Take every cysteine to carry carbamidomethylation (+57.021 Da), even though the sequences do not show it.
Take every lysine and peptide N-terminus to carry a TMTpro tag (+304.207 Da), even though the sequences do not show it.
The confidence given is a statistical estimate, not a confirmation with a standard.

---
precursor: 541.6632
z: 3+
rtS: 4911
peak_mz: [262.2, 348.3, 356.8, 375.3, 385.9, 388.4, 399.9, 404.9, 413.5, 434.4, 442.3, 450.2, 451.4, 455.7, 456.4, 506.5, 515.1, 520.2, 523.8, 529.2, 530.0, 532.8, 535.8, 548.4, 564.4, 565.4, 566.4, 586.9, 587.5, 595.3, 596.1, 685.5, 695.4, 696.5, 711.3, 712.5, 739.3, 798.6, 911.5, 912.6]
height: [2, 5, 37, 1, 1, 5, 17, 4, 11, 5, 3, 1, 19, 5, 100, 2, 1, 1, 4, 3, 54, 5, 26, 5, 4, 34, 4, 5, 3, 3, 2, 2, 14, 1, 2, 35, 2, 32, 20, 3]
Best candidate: EPPGLIFNK, 0.99
Formula: C64[13C]14H125N13[15N]4O19
Monoisotopic mass: 1621.9689 Da
Share of listed intensity explained: 86%
Bonds covered: 6 of 8
Source protein: Surfeit locus protein 6 (SURF6, O75683)
Order taken from the database: P2-G4
Fragment matches: y3²⁺ (356.8) | b5²⁺ (399.9) | y4²⁺ (413.5) | y1 (451.4) | b6²⁺ (456.4) | b7²⁺ (530.0) | precursor-H2O³⁺ (535.8) | y2-NH3 (548.4) | y2 (565.4) | y2 iso1 (566.4) | y8²⁺ (595.3) | b4 (685.5) | y3-NH3 (695.4) | y3-NH3 iso1 (696.5) | y3 (712.5) | b5 (798.6) | b6 (911.5) | b6 iso1 (912.6)

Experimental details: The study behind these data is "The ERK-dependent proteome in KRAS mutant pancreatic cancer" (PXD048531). Species: Homo sapiens. Recorded for this sample: material: cultured cells; health: pancreatic ductal adenocarcinoma (KRAS mutant); extract: total peptides (global proteome); multiplexed conditions: SCH772984 1 uM vs vehicle (DMSO), 1 h and 24 h; fraction: 15. For digestion, trypsin was used. Instrument and fragmentation method: Orbitrap Fusion Lumos, CID. MS2 resolution: low (0.5 m/z tolerance).